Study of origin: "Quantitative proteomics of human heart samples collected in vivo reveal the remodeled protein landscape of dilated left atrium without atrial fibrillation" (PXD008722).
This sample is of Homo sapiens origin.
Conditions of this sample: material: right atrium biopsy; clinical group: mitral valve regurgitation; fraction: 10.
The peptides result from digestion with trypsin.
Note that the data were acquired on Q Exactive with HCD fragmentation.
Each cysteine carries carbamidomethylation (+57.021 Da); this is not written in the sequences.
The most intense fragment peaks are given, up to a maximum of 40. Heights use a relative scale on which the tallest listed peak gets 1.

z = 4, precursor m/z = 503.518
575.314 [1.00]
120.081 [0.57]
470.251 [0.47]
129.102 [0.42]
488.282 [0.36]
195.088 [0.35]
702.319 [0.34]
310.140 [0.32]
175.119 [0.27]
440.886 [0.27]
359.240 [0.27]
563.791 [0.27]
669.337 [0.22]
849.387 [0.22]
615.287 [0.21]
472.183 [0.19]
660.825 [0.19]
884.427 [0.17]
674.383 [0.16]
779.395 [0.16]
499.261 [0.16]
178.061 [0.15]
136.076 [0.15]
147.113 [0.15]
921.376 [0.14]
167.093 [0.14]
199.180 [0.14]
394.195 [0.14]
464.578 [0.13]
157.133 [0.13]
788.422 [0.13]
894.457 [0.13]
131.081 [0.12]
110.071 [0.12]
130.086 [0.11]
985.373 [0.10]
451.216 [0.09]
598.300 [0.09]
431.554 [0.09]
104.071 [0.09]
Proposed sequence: FPDRRDNPKPNVSEALR [99%]
Modified residues: none | Bond coverage: 9 of 16 | Neutral mass: 2010.043 Da | Order not fixed by the main ion series: F1-D6, P8-K9, A15-L16
Peak annotations:
120.081,F immonium
175.119,y1
359.240,y3
394.195,b6^2
451.216,b7^2
488.282,y4
563.791,b9^2
575.314,y5
660.825,b11-NH3^2
669.337,b11^2
674.383,y6
788.422,y7